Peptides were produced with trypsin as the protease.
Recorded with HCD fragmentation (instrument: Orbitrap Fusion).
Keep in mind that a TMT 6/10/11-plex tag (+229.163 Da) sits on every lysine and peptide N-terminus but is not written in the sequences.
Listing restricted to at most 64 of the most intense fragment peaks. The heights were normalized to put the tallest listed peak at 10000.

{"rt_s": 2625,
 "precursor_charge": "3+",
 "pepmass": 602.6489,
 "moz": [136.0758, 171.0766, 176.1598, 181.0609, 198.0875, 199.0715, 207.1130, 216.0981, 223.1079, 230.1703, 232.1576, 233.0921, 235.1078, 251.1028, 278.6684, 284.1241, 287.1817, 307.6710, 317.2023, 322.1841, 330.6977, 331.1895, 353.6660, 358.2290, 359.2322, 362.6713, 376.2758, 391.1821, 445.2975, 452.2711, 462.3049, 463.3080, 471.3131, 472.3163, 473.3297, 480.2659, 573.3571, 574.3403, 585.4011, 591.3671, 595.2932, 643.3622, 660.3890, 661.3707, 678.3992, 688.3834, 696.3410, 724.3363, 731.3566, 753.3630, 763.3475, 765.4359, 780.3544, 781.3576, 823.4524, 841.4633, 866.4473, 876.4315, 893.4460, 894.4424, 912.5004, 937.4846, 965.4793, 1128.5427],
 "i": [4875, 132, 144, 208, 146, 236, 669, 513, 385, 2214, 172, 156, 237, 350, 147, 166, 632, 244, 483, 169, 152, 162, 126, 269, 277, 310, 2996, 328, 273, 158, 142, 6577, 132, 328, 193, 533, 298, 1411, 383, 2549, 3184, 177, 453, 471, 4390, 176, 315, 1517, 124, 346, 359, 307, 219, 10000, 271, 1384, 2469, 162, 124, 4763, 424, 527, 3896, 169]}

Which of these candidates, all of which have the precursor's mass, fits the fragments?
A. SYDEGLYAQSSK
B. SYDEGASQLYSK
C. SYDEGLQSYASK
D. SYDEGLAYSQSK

D
The b and y ion matches total 12 for A, 8 for B, 10 for C and 15 for D.

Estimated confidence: 99%
Ion assignments:
- 136.0758: Y immonium
- 198.0875: internal SQ-H2O
- 207.1130: internal AY-CO
- 216.0981: internal SQ
- 223.1079: internal YS-CO
- 230.1703: cleaved tag
- 232.1576: y(2)++
- 233.0921: internal YS-H2O
- 235.1078: internal AY
- 251.1028: internal YS
- 287.1817: y(3)-H2O++
- 317.2023: b(1)
- 330.6977: y(4)-H2O++
- 331.1895: y(4)-NH3++
- 376.2758: y(1)
- 445.2975: y(2)-H2O
- 452.2711: a(2)
- 463.3080: y(2)
- 480.2659: b(2)
- 573.3571: y(3)-H2O
- 574.3403: y(3)-NH3
- 591.3671: y(3)
- 595.2932: b(3)
- 660.3890: y(4)-H2O
- 661.3707: y(4)-NH3
- 678.3992: y(4)
- 696.3410: a(4)
- 724.3363: b(4)
- 753.3630: a(5)
- 763.3475: b(5)-H2O
- 781.3576: b(5)
- 823.4524: y(5)-H2O
- 841.4633: y(5)
- 866.4473: a(6)
- 876.4315: b(6)-H2O
- 894.4424: b(6)
- 912.5004: y(6)
- 937.4846: a(7)
- 965.4793: b(7)
- 1128.5427: b(8)